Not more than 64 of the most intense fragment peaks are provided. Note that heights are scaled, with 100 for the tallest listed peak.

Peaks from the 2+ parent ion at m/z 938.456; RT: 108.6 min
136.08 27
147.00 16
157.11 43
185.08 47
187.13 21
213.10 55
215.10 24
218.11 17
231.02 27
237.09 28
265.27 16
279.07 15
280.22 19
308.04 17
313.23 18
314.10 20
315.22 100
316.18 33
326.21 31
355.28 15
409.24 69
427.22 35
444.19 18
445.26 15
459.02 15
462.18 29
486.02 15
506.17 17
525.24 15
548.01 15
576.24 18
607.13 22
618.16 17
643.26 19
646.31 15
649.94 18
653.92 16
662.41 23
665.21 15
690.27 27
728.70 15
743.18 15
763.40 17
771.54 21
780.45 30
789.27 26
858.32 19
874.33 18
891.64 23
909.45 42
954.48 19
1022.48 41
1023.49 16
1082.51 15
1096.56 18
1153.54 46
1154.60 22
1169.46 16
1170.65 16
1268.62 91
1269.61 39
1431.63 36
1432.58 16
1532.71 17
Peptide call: ETLTYDGGFETSLFPAK
Reliability: 99%
Modifications: none; Elemental formula: C86H126N18O29
Ions assigned: 315.22 = y3 | 1268.62 = y12 | 213.10 = b2-H2O | 1153.54 = y11 | 1022.48 = y9-NH3 | 1269.61 = y12 isotope | 1431.63 = y13 | 427.22 = b4-H2O | 326.21 = b3-H2O | 780.45 = b7 | 462.18 = y4 | 231.02 = b2 | 136.08 = imm. Y | 662.41 = y6 | 1154.60 = y11 isotope | 1096.56 = y10 | 444.19 = y4-H2O | 763.40 = y7 | 218.11 = y2 | 1532.71 = y14 | 147.00 = y1 | 1023.49 = y9-NH3 isotope | 1432.58 = y13 isotope

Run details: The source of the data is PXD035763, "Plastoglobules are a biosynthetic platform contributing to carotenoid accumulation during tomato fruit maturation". The sample analysed here came from Solanum lycopersicum. Plastoglobules isolated by sucrose gradient flotation, acetone precipitated, miST digestion with LysC/trypsin, SCX cleanup, nanoLC-MS/MS on Orbitrap Exploris 480. Digestion was done with trypsin. The experiment used Orbitrap Exploris 480 as its mass spectrometer. Fragment m/z values are accurate only to about 0.5.